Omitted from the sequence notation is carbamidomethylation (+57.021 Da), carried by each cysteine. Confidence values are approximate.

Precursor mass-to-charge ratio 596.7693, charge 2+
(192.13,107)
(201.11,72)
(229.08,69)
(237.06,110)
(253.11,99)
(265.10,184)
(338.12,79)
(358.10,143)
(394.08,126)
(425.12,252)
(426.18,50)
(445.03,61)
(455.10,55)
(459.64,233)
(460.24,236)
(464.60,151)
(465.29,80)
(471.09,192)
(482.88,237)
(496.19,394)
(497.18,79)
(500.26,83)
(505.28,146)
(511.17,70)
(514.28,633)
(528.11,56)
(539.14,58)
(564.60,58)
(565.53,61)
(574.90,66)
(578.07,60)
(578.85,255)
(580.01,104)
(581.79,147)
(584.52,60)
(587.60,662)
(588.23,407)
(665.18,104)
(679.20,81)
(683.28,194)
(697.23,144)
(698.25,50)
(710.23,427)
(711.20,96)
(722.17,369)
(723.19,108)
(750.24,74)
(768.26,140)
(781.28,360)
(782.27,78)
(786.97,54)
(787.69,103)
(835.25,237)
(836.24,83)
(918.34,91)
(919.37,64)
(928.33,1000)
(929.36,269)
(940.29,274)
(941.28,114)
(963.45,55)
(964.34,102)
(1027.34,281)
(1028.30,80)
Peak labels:
ion	m/z
a2	201.11
b2	229.08
y2	253.11
b3	358.10
y4 or b4	471.09
y9++	482.88
b5-NH3	511.17
b10++	514.28
b5	528.11
y10++	539.14
precursor-H2O++	587.60
y6	665.18
y7	722.17
y7 isotope	723.19
y8	835.25
y8 isotope	836.24
b9	940.29
b9 isotope	941.28
y9	964.34
b10	1027.34
b10 isotope	1028.30
Best candidate: DLELGGHM[Oxidation]ASF
Posterior probability: 0.75
Lower-ranked matches: DLELGGH[Oxidation]MASF 0.20
From protein: Pyruvate dehydrogenase E1 component (aceE, P0AFG9); Protein positions: 101-111; Organism: Escherichia coli

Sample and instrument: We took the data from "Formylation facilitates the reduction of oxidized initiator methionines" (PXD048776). In terms of species, the sample is from Escherichia coli. Sample conditions: method: C18 nanoLC, Orbitrap Fusion Lumos, positive mode, DDA CID. Digested with trypsin. Acquired with CID fragmentation. Expect fragment mass errors of up to 0.5 m/z.